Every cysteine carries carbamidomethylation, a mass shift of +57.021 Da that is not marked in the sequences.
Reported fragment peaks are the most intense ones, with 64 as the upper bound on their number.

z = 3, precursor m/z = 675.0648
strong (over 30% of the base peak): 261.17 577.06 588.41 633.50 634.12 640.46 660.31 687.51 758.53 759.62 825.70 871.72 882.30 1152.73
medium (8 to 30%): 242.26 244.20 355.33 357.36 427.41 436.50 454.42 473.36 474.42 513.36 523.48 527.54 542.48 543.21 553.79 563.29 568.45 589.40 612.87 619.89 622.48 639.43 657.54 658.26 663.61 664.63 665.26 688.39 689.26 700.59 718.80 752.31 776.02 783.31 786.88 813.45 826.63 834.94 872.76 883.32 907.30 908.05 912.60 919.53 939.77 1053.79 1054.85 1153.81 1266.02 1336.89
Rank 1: LQLVSVLQDGVLAVDVLNK, high
PTMs: none; Formula: C91H159N23O28; Theoretical neutral mass: 2022.1725 Da; Intensity explained: 67%; Protein: Uncharacterized protein (25N14.160, Q586K1); Protein positions: 313-331; Taxon: Trypanosoma brucei; Residues the ladder does not order: L1-Q2, S5-V6, L7-G10, N18-K19
Peak identities:
b2: 242.26
y2-17: 244.20
y2: 261.17
b3: 355.33
b4: 454.42
y4: 473.36
b5-18: 523.48
b10^2: 527.54
b11^2: 577.06
y5: 588.41
y5+i: 589.40
b6-18: 622.48
b12^2: 633.50
b6: 640.46
y6: 687.51
y6+i: 688.39
b14^2: 718.80
y7: 758.53
y7+i: 759.62
b15^2: 776.02
b16^2: 825.70
y16^2: 834.94
y8: 871.72
y8+i: 872.76
b17^2: 882.30
b10: 1053.79
b10+i: 1054.85
b11: 1152.73
b11+i: 1153.81
b13: 1336.89

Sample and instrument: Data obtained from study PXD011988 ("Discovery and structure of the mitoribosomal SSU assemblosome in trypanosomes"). Material from Trypanosoma brucei brucei TREU927 was analysed. Sample details: strain: TREU927; material: affinity-purified mitoribosomal small subunit assembly intermediate. Proteins were subjected to digestion with trypsin. Tandem mass spectra were obtained on LTQ Orbitrap Elite. Expect fragment mass errors of up to 0.5 m/z.